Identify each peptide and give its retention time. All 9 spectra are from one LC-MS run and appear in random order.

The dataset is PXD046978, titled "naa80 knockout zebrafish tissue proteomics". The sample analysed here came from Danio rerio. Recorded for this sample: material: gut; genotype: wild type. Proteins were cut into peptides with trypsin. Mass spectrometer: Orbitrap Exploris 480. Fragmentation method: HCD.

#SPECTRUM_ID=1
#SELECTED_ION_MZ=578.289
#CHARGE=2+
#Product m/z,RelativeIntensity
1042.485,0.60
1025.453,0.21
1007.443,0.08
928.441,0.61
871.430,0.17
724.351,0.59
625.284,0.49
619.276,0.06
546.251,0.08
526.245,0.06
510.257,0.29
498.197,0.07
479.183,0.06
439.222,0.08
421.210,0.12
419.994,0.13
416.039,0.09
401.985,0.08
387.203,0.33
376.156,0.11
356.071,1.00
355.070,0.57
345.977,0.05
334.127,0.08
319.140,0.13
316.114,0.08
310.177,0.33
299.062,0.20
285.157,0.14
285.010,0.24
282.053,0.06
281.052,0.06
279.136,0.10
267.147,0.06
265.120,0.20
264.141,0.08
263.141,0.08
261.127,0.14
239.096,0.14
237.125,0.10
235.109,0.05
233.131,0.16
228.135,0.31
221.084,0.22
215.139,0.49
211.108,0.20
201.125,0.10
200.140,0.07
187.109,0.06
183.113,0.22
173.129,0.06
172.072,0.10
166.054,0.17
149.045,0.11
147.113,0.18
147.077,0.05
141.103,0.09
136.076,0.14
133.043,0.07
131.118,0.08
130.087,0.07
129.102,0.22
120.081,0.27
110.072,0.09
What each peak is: 147.113 [y1 +K]; 310.177 [y2 +Y]; 439.222 [y3 +E]; 510.257 [y4 +A]; 625.284 [y5 +D]; 724.351 [y6 +V]; 871.430 [y7 +F]; 928.441 [y8 +G]; 1042.485 [y9 +N]; 228.135 [b2 +IN]; 285.157 [b3 +G]; 129.102 [y1-H2O]; 130.087 [y1-NH3]; 421.210 [y3-H2O]; 1025.453 [y9-NH3]; 211.108 [b2-NH3]; 267.147 [b3-H2O]; 200.140 [a2]; 172.072 [int. NG]; 316.114 [int. DAE]; 319.140 [int. NGF]; 120.081 [imm F]; 136.076 [imm Y]
Assignment: INGFVDAEYK
Confidence: confident, 99%
Other possibilities: none
tR = 57.5 min

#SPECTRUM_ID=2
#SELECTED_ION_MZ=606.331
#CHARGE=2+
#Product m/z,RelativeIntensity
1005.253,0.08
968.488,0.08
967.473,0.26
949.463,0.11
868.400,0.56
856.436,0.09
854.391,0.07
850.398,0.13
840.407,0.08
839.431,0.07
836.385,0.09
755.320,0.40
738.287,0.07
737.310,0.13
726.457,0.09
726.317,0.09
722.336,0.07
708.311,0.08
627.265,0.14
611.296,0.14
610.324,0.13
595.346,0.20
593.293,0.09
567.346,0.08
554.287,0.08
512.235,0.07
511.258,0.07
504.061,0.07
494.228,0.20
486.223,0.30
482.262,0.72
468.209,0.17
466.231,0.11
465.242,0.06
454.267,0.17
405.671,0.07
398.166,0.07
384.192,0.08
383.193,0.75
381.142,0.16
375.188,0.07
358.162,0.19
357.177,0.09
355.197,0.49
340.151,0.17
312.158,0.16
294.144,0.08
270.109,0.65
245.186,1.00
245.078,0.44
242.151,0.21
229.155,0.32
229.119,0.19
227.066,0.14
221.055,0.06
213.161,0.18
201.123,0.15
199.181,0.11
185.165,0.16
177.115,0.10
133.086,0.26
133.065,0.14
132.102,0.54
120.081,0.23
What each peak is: 132.102 [y1 +I]; 245.186 [y2 +L]; 245.078 [b2 +ED]; 358.162 [b3 +I]; 486.223 [b4 +Q]; 755.320 [b7 +PGD]; 868.400 [b8 +I]; 967.473 [b9 +V]; 227.066 [b2-H2O]; 340.151 [b3-H2O]; 468.209 [b4-H2O]; 737.310 [b7-H2O]; 738.287 [b7-NH3]; 850.398 [b8-H2O]; 949.463 [b9-H2O]; 840.407 [a8]; 270.109 [int. PGD]; 357.177 [int. DIQ]; 383.193 [int. PGDI]; 398.166 [int. QPGD]; 482.262 [int. PGDIV]; 595.346 [int. PGDIVL]
Assignment: EDIQPGDIVLI
Confidence: confident, 99%
Other possibilities: none
tR = 153.4 min

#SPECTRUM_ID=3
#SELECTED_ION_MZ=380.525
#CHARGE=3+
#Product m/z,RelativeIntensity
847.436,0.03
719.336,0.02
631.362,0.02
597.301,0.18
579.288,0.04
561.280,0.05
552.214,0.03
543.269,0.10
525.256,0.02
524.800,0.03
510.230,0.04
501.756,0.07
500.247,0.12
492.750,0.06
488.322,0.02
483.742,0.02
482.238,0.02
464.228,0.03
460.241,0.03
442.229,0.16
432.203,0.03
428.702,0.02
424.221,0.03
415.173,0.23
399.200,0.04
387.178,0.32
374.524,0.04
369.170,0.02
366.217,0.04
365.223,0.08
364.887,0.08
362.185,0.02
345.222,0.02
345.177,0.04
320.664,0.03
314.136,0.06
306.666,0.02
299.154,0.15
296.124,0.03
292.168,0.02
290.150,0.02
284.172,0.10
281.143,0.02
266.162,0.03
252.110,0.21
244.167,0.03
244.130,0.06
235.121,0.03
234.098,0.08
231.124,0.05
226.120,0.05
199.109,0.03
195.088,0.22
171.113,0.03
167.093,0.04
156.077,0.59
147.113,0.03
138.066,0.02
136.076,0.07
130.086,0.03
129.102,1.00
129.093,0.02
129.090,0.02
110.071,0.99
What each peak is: 156.077 [y1 +H]; 284.172 [y2 +K]; 399.200 [y3 +D]; 500.247 [y4 +T]; 597.301 [y5 +P]; 299.154 [y5(2+)]; 501.756 [y9(2+)]; 195.088 [b2 +HG]; 252.110 [b3 +G]; 415.173 [b4 +Y]; 543.269 [b5 +K]; 320.664 [b6(2+) +P]; 428.702 [b8(2+) +TD]; 492.750 [b9(2+) +K]; 138.066 [y1-H2O]; 266.162 [y2-H2O]; 482.238 [y4-H2O]; 579.288 [y5-H2O]; 290.150 [y5-H2O(2+)]; 234.098 [b3-H2O]; 525.256 [b5-H2O]; 362.185 [b7-H2O(2+)]; 483.742 [b9-H2O(2+)]; 167.093 [a2]; 387.178 [a4]; 374.524 [precursor-H2O(3+)]; 171.113 [int. PT-CO]; 199.109 [int. PT]; 244.130 [int. DK]; 292.168 [int. YK]; 296.124 [int. PTD-H2O]; 314.136 [int. PTD]; 345.177 [int. TDK]; 442.229 [int. KPTD]; 110.071 [imm H]; 136.076 [imm Y]
Assignment: HGGYKPTDKH
Confidence: confident, 99%
Other possibilities: none
tR = 21.6 min

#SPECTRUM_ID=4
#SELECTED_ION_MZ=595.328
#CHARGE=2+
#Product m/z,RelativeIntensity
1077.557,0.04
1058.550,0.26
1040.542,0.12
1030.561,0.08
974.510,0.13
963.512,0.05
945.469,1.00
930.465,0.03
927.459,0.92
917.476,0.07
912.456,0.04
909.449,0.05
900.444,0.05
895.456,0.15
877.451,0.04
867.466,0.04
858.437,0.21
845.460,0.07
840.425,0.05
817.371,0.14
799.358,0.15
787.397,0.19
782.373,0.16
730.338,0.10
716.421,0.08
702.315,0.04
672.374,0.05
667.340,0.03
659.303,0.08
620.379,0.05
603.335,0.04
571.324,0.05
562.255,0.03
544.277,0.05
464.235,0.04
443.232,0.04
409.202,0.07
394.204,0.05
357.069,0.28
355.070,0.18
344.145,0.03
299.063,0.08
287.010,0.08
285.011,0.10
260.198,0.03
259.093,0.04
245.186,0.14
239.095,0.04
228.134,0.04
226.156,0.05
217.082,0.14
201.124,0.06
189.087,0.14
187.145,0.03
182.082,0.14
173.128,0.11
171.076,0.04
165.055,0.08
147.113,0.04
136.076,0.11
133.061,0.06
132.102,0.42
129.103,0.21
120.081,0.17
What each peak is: 132.102 [y1 +I]; 245.186 [y2 +I]; 226.156 [b2 +KP]; 571.324 [b5 +PTF]; 672.374 [b6 +T]; 787.397 [b7 +D]; 394.204 [b7(2+)]; 858.437 [b8 +A]; 945.469 [b9 +S]; 1058.550 [b10 +I]; 840.425 [b8-H2O]; 927.459 [b9-H2O]; 464.235 [b9-H2O(2+)]; 1040.542 [b10-H2O]; 917.476 [a9]; 1030.561 [a10]; 173.128 [int. SI-CO]; 189.087 [int. TD-CO]; 201.124 [int. SI]; 217.082 [int. TD]; 443.232 [int. PPTF]; 544.277 [int. PPTFT]; 562.255 [int. PTFTD]; 659.303 [int. PPTFTD]; 120.081 [imm F]
Assignment: KPPTFTDASII
Confidence: confident, 99%
Other possibilities: none
tR = 86.6 min

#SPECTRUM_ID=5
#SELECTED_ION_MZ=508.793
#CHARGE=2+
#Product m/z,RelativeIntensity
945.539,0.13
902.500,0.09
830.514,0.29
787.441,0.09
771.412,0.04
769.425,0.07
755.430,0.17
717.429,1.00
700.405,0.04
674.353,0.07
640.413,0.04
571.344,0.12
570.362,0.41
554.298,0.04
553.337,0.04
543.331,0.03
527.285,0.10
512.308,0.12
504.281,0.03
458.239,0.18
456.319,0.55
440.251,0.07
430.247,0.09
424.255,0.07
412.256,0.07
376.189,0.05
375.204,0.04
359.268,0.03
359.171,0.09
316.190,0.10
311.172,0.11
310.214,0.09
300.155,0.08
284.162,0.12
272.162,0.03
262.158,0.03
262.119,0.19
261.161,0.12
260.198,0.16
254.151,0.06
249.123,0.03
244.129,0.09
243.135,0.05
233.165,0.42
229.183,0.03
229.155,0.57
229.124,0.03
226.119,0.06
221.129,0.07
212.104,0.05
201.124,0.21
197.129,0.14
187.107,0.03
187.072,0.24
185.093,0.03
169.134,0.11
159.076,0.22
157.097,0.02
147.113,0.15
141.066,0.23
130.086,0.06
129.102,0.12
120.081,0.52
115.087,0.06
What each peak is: 147.113 [y1 +K]; 260.198 [y2 +I]; 359.268 [y3 +V]; 456.319 [y4 +P]; 570.362 [y5 +N]; 717.429 [y6 +F]; 830.514 [y7 +I]; 945.539 [y8 +D]; 187.072 [b2 +AD]; 300.155 [b3 +I]; 129.102 [y1-H2O]; 130.086 [y1-NH3]; 553.337 [y5-NH3]; 700.405 [y6-NH3]; 159.076 [a2]; 272.162 [a3]; 169.134 [int. PV-CO]; 197.129 [int. PV]; 212.104 [int. NP]; 233.165 [int. IF-CO]; 261.161 [int. IF]; 262.119 [int. FN]; 310.214 [int. PVI]; 311.172 [int. NPV]; 359.171 [int. FNP]; 375.204 [int. IFN]; 376.189 [int. DIF]; 424.255 [int. NPVI]; 458.239 [int. FNPV]; 120.081 [imm F]
Assignment: ADIFNPVIK
Confidence: confident, 99%
Other possibilities: none
tR = 84.4 min

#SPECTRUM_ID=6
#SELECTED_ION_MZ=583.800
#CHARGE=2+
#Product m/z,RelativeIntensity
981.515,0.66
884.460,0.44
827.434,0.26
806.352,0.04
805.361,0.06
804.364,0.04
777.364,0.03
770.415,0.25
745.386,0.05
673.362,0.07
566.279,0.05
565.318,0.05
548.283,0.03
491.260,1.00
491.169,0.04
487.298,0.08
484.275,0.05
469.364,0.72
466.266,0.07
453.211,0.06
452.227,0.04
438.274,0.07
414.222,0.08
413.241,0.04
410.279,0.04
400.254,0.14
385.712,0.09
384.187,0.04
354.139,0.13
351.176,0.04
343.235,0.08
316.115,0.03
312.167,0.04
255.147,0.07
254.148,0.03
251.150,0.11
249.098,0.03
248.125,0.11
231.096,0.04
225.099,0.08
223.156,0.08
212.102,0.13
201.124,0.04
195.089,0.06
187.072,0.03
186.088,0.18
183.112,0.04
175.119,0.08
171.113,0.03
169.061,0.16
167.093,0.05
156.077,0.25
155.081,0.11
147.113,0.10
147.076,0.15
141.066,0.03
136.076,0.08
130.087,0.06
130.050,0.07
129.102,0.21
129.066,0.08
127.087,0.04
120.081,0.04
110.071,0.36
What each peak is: 175.119 [y1 +R]; 487.298 [y4 +QAI]; 673.362 [y6 +GE]; 770.415 [y7 +P]; 385.712 [y7(2+)]; 827.434 [y8 +G]; 414.222 [y8(2+)]; 884.460 [y9 +G]; 981.515 [y10 +P]; 491.260 [y10(2+)]; 186.088 [b2 +GQ]; 169.061 [b2-NH3]; 255.147 [a3]; 127.087 [int. PG-CO]; 155.081 [int. PG]; 187.072 [int. GE]; 212.102 [int. PGG]
Assignment: GQPGGPGEQAIR
Confidence: confident, 99%
Other possibilities: none
tR = 26.9 min

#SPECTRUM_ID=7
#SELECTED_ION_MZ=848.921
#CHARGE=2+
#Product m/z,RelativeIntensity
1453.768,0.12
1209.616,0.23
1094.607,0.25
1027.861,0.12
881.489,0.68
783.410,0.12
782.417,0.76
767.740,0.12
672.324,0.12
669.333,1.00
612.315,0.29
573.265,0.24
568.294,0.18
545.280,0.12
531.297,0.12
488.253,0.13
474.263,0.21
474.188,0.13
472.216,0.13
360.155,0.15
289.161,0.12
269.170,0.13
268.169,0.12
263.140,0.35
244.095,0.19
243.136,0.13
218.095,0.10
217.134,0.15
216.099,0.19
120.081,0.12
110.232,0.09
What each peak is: 289.161 [y2 +NR]; 612.315 [y5 +PPE]; 669.333 [y6 +G]; 782.417 [y7 +I]; 881.489 [y8 +V]; 1094.607 [y10 +NV]; 1209.616 [y11 +D]; 1453.768 [y13 +PF]; 244.095 [b2 +EN]; 216.099 [a2]; 268.169 [int. IGP]; 360.155 [int. PFD]; 120.081 [imm F]
Assignment: ENPFDNVVIGPPENR
Confidence: confident, 99%
Other possibilities: none
tR = 104.2 min

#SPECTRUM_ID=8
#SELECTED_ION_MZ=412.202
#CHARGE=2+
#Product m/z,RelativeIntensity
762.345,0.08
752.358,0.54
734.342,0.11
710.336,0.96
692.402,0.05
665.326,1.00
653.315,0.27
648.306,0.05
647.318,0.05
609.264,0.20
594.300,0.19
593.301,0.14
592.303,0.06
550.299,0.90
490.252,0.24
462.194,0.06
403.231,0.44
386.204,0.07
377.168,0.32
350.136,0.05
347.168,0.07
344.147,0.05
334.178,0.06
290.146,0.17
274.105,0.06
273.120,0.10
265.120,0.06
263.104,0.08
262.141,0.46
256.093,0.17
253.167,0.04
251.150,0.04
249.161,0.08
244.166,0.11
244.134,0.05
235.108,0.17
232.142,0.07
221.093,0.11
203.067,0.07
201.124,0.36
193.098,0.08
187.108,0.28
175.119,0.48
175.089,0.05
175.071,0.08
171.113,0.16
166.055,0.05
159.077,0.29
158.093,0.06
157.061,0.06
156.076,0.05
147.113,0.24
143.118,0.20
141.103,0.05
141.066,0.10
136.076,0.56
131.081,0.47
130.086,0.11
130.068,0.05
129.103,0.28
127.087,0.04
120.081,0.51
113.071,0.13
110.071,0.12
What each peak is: 175.119 [y1 +R]; 290.146 [y2 +D]; 403.231 [y3 +L]; 550.299 [y4 +F]; 665.326 [y5 +D]; 752.358 [y6 +S]; 159.077 [b2 +AS]; 274.105 [b3 +D]; 158.093 [y1-NH3]; 273.120 [y2-NH3]; 386.204 [y3-NH3]; 647.318 [y5-H2O]; 648.306 [y5-NH3]; 734.342 [y6-H2O]; 141.066 [b2-H2O]; 256.093 [b3-H2O]; 131.081 [a2]; 175.071 [int. SD-CO]; 203.067 [int. SD]; 235.108 [int. DF-CO]; 263.104 [int. DF]; 350.136 [int. SDF]; 120.081 [imm F]
Assignment: ASDFLDR
Confidence: confident, 99%
Other possibilities: none
tR = 40.0 min

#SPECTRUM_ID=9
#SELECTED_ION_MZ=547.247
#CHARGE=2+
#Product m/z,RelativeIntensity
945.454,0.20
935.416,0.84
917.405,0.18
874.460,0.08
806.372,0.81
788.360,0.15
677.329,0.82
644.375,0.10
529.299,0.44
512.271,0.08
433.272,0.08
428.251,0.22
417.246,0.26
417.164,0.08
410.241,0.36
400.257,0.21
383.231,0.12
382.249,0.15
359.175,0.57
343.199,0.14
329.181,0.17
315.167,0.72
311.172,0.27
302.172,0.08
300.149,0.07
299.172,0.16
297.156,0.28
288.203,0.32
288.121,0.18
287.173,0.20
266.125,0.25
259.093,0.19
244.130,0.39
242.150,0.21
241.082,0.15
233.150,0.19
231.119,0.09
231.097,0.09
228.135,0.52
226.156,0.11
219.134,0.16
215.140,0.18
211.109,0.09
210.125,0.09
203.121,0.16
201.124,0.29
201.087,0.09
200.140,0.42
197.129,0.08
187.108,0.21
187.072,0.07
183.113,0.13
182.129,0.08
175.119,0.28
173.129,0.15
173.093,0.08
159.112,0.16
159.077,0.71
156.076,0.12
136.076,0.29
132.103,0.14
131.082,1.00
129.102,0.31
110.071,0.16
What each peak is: 175.119 [y1 +R]; 288.203 [y2 +L]; 417.246 [y3 +E]; 677.329 [y5 +ME]; 806.372 [y6 +E]; 935.416 [y7 +E]; 159.077 [b2 +SA]; 288.121 [b3 +E]; 417.164 [b4 +E]; 788.360 [y6-H2O]; 917.405 [y7-H2O]; 131.082 [a2]
Assignment: SAEEMEELR
Confidence: confident, 99%
Other possibilities: none
tR = 37.1 min